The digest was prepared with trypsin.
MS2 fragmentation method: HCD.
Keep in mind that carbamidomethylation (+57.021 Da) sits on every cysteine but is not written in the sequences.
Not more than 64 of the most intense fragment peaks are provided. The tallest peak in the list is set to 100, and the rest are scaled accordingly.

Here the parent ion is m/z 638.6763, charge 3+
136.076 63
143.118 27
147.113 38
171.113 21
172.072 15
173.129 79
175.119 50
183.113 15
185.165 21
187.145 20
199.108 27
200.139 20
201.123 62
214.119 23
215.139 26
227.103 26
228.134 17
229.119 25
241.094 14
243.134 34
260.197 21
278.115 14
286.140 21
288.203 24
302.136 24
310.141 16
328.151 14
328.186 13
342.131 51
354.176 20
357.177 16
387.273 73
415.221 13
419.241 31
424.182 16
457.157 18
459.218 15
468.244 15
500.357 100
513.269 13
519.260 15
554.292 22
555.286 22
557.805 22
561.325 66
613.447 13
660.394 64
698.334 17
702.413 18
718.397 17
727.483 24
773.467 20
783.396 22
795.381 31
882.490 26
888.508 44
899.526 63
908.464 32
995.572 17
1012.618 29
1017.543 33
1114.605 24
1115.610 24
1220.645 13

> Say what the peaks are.
mz,ion
147.113,y1
173.129,a2
183.113,b2-H2O
201.123,b2
260.197,y2
302.136,internal VSD
328.186,internal DLV
342.131,internal DPE
354.176,b4-H2O
415.221,internal DLVS
457.157,internal DPED
459.218,b5
554.292,b6-H2O
555.286,b6-NH3
557.805,y10 2+
561.325,y5
660.394,y6
773.467,y7
783.396,b8-NH3
888.508,y8
1017.543,y9
1114.605,y10
1115.610,y10 13C

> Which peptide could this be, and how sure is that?
TVGNSLLDPEDLVSDVLK
Confidence: very strong, 99%
Probable second peptide in the scan: VNPTELEQYNIEILGDNLIVIR (4+), giving y1 175.119, b2 214.119, y2 288.203, y3 387.273, y4 500.357, y6 727.483, y8 899.526, y9 1012.618